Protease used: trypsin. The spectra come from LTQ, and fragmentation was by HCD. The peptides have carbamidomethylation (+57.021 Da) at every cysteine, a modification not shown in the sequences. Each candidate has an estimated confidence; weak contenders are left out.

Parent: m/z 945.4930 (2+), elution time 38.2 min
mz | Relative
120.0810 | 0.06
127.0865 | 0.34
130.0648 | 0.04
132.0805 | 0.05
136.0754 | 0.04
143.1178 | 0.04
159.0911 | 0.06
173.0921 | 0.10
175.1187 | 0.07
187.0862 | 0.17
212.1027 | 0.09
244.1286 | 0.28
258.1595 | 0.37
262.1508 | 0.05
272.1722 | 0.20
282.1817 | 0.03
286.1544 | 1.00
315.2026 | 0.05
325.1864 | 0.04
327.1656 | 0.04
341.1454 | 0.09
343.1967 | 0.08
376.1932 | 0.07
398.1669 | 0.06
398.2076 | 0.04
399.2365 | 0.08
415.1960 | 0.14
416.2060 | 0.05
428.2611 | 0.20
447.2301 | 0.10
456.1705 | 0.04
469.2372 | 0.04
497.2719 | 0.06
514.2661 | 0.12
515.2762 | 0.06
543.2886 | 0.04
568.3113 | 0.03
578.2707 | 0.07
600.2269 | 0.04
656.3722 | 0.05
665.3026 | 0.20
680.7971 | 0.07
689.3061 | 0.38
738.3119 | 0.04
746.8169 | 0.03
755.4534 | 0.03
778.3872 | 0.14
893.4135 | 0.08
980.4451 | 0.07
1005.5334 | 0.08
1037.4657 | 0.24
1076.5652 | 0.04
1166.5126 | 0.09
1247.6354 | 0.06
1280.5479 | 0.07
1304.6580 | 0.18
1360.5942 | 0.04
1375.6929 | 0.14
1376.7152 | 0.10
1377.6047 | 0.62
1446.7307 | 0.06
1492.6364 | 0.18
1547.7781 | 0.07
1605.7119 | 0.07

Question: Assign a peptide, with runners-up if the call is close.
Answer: TAAVTAAGGNASYVLDGVPR
ID confidence: 0.99
Close rivals: none found

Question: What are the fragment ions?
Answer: 175.12 is y_1 | 272.17 is y_2 | 428.26 is y_4 | 543.29 is y_5 | 656.37 is y_6 | 1005.53 is y_9 | 1076.57 is y_10 | 1247.64 is y_12 | 1304.66 is y_13 | 1375.69 is y_14 | 1446.73 is y_15 | 1547.78 is y_16 | 173.09 is b_2 | 244.13 is b_3 | 343.20 is b_4 | 515.28 is b_6 | 325.19 is b_4-H2O | 497.27 is b_6-H2O | 568.31 is b_7-H2O | 315.20 is a_4 | 136.08 is immonium Y

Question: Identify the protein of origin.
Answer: 3-phosphoshikimate 1-carboxyvinyltransferase, chloroplastic (At2g45300, P05466), residues 184 to 203 (shared; other genes: 7).

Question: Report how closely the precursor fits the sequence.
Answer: +3.8 ppm, based on a calculated m/z of 945.4894.